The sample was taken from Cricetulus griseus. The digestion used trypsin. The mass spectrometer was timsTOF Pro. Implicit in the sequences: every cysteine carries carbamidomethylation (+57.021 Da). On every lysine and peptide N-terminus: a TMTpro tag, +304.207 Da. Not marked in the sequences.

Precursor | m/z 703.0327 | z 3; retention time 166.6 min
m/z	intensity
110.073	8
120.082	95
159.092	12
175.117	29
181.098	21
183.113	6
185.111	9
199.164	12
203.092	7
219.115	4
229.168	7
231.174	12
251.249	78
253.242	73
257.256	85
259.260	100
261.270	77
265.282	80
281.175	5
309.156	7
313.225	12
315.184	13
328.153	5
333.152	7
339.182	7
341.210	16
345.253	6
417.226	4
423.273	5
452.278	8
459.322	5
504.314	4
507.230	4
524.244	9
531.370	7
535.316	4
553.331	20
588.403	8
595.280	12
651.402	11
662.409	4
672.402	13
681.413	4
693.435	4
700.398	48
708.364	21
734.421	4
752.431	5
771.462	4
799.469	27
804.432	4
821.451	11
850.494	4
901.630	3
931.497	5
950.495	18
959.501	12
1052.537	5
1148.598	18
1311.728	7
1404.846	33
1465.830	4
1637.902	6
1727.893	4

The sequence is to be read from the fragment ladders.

The precursor m/z of 703.0327 at charge 3+ translates to a neutral mass of 2106.076 Da.

y-ion ladder, read starting at the C-terminus, from H2O plus a proton (19.018):
y1 175.117: +156.099 = R
y ion 524.244: +349.127 = a mass that would fit W + Y
y ion 595.280: +71.036 = A
y ion 708.364: +113.084 = L/I
y ion 821.451: +113.087 = L/I
y ion 950.495: +129.044 = E
y ion 1148.598: +198.103 = a mass that would fit P + T
MH+ exceeds the last y ion by 958.49, corresponding to a gap, left open

The b ions, taken from the N-terminus, build up from a proton (1.007):
b1 452.278: +451.271 = F with the terminal +304.21
b2 553.331: +101.053 = T
b3 700.398: +147.067 = F
b4 799.469: +99.071 = V
b5 959.501: +160.032 = C(+57.02)

Sequence with mass gaps: FTFVC<198.103>ELLA<349.127>R. Any L could be I.

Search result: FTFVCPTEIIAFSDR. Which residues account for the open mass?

198.103 Da is PT, whose residues add up to 198.100.
349.127 Da is FSD, whose residues add up to 349.127.
Whole peptide: calculated 2106.078 Da, measured 2106.076.

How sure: secure
Labelled peaks: 175.117 -> y1, 524.244 -> y4, 595.280 -> y5, 708.364 -> y6, 821.451 -> y7, 950.495 -> y8, 1148.598 -> y10, 452.278 -> b1, 553.331 -> b2, 700.398 -> b3, 799.469 -> b4, 959.501 -> b5, 804.432 -> y7-NH3, 535.316 -> b2-H2O, 672.402 -> a3, 931.497 -> a5, 120.082 -> Imm-F